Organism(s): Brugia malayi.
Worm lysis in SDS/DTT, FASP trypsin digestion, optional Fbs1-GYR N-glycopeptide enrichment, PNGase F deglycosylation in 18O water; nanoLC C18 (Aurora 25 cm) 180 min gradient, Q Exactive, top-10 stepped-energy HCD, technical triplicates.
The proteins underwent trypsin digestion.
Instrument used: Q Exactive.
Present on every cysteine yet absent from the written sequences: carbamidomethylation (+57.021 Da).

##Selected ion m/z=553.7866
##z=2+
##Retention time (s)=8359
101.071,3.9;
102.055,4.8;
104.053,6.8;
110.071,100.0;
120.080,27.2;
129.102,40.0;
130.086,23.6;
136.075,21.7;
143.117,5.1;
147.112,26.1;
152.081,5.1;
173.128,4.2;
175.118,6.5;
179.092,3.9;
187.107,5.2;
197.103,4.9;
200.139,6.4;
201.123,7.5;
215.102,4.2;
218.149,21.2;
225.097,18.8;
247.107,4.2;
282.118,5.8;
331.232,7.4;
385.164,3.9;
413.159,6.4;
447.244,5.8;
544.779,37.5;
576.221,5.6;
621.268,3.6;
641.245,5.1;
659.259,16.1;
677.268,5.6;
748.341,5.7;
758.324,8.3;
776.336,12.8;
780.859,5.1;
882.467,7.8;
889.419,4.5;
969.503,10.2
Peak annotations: 104.053 (imm(M)) | 110.071 (imm(H)) | 129.102 (y1-H2O) | 130.086 (y1-NH3) | 136.075 (imm(Y)) | 147.112 (y1) | 197.103 (a2) | 200.139 (y2-H2O) | 201.123 (y2-NH3) | 218.149 (y2) | 225.097 (b2) | 282.118 (b3) | 331.232 (y3) | 385.164 (a4) | 413.159 (b4) | 544.779 (parent-H2O++) | 576.221 (b5) | 659.259 (b6-H2O) | 677.268 (b6) | 748.341 (a7) | 758.324 (b7-H2O) | 776.336 (b7) | 882.467 (y8) | 889.419 (b8) | 969.503 (y9)
Assignment: HSGMYTVIAK, almost certain, 99%
Chemical formula: C49H79N13O14S
Calculated monoisotopic mass: 1105.5590 Da
Matched intensity: 82%
Protein: Bm3485 (Bm3485, A0A0H5SAF4)
Position in protein: 1029-1038
Species: Brugia malayi
Measured neutral mass: 1105.559 Da
Residues whose order the peaks leave open: none